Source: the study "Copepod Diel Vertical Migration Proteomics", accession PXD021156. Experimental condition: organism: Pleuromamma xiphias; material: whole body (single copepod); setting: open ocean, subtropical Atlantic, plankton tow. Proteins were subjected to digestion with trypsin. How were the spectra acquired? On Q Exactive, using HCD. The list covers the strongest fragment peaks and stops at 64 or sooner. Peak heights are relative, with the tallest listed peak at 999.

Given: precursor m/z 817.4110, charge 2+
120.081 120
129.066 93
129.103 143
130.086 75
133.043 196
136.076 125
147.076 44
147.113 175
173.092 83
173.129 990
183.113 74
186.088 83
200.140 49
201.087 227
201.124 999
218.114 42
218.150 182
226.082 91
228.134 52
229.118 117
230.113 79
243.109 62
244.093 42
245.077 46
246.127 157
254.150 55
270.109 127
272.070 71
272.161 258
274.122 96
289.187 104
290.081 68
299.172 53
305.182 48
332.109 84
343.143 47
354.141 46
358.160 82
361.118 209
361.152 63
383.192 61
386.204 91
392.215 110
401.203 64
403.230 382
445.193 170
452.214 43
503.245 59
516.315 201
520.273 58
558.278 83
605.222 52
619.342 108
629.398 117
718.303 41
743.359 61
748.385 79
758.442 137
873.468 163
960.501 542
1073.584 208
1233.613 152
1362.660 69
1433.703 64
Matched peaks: 147.11 y1 +K, 218.15 y2 +A, 289.19 y3 +A, 403.23 y4 +N, 516.32 y5 +I, 629.40 y6 +L, 758.44 y7 +E, 873.47 y8 +D, 960.50 y9 +S, 1073.58 y10 +L, 1233.61 y11 +C[+57.0215], 1362.66 y12 +E, 1433.70 y13 +A, 201.12 b2 +SI, 272.16 b3 +A, 401.20 b4 +E, 129.10 y1-18, 130.09 y1-17, 200.14 y2-18, 386.20 y4-17, 183.11 b2-18, 254.15 b3-18, 383.19 b4-18, 173.13 a2, 173.09 AE-28 internal, 186.09 NA internal, 201.09 AE internal, 228.13 IN internal, 245.08 DE internal, 246.13 C[+57.0215]L-28 internal, 272.07 EC[+57.0215]-18 internal, 274.12 C[+57.0215]L internal, 290.08 EC[+57.0215] internal, 299.17 INA internal, 332.11 SDE internal, 343.14 C[+57.0215]LS-18 internal, 358.16 DEL internal, 361.12 AEC[+57.0215] internal, 361.15 C[+57.0215]LS internal, 445.19 LSDE internal, 133.04 Imm-C(cam)
Peptide matches: {"SIAEC[+57.0215]LSDELINAAK": "99%"}
PTMs: carbamidomethylation on C5
Chemical formula: C68H116N18O26S
Calculated mass: 1632.8029 Da
Matched intensity: 80%
Backbone bonds with an ion: 13 of 14
Neutral mass: 1632.807 Da